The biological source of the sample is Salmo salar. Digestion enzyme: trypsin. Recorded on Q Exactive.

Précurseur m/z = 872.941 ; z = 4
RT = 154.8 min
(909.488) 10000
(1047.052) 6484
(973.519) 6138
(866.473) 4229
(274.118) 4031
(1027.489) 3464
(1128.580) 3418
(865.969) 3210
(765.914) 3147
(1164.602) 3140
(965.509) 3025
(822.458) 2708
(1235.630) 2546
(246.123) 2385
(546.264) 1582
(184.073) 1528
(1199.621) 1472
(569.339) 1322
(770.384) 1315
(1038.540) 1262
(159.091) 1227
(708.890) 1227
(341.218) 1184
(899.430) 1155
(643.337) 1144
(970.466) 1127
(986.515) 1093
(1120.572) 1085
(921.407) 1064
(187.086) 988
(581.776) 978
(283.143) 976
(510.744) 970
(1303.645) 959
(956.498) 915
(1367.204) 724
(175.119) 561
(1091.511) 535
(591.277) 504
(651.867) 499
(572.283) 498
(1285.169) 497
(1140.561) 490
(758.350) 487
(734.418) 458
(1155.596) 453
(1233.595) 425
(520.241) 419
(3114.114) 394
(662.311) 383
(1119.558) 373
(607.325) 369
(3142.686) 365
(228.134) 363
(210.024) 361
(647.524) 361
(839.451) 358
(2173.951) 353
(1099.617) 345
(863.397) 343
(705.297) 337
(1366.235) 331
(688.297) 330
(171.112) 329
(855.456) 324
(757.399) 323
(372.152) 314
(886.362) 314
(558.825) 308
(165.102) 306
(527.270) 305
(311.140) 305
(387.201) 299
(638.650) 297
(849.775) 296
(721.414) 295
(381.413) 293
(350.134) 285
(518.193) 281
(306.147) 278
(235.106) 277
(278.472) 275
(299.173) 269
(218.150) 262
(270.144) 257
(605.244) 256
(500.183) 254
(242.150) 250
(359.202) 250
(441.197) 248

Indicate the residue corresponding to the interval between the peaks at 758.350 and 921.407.
The separation is 163.057, consistent with tyrosine (Y) at residue mass 163.063.

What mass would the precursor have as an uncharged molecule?
A neutral mass of 3487.735 Da follows from (m/z − 1.00728) × 4.

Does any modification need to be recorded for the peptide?
No, nothing to report.

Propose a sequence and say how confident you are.
SWLNAADYVAAAYFQSSLNNSVLFMRPLPSR (prob. 0.99)

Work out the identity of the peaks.
ion	m/z
immonium W	159.091
int. VA	171.112
y1	175.119
y4-NH3 2+	228.134
int. AY	235.106
int. VAA	242.150
a2	246.123
b2	274.118
int. YF-CO	283.143
int. LNA	299.173
int. AAY	306.147
int. YF	311.140
int. ADY	350.134
y3	359.202
int. NAAD	372.152
b3	387.201
y9 2+	558.825
y5	569.339
b5	572.283
y11 2+	651.867
y12 2+	708.890
y13-NH3 2+	757.399
b7	758.350
y13 2+	765.914
y14 2+	822.458
y7-NH3	839.451
y15 2+	865.969
y15 2+ M+1	866.473
y16 2+	909.488
b8	921.407
y17 2+	973.519
y8-NH3	986.515
y18-NH3 2+	1038.540
y18 2+	1047.052
b10	1091.511
y9-NH3	1099.617
y19 2+	1128.580
y20-NH3 2+	1155.596
y21 2+	1199.621
b12	1233.595
Probably mixed in: LVQLPTTTDSFLYLGAEYMSTIR/3 at m/z 873.79, with b3 341.218, y5 607.325, y6 770.384, y7 899.430, y8 970.466, y9 1027.489